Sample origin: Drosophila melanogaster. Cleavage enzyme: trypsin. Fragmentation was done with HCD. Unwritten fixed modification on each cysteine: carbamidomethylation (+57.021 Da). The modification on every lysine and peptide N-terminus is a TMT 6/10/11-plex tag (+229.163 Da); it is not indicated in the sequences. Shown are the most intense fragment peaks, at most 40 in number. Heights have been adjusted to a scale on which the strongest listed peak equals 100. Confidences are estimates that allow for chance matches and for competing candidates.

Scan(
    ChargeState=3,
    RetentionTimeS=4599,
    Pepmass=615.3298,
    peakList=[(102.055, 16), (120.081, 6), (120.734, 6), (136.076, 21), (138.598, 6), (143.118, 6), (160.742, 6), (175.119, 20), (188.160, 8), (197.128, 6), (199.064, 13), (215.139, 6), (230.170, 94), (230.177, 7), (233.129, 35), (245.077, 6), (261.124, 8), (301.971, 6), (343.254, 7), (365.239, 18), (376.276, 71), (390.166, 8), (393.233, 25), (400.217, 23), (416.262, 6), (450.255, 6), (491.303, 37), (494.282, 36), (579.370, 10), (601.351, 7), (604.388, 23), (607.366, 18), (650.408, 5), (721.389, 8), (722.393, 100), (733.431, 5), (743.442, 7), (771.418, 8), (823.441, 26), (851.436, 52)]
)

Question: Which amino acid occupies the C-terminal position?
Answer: K (lysine).

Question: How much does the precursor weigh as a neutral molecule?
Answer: With 1.00728 as the proton mass, (m/z − 1.00728) × 3 = 1842.968 Da.

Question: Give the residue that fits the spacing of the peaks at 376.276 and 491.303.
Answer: Between the peaks lies a gap of 115.027, matching aspartate (D), for which the residue mass is 115.027.

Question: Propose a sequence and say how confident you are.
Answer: YTLDEPYELDK (confidence 99%)

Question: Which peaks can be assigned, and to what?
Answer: 376.276 y1, 491.303 y2, 604.388 y3, 733.431 y4, 393.233 b1, 494.282 b2, 607.366 b3, 722.393 b4, 851.436 b5, 365.239 a1, 579.370 a3, 823.441 a5, 197.128 int TL-H2O, 215.139 int TL, 233.129 int PY-CO, 245.077 int DE, 261.124 int PY, 390.166 int EPY, 102.055 E immonium, 136.076 Y immonium, 230.170 intact tag

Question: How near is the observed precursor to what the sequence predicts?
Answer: The mass error is +1.0 ppm, as the calculated m/z is 615.3292.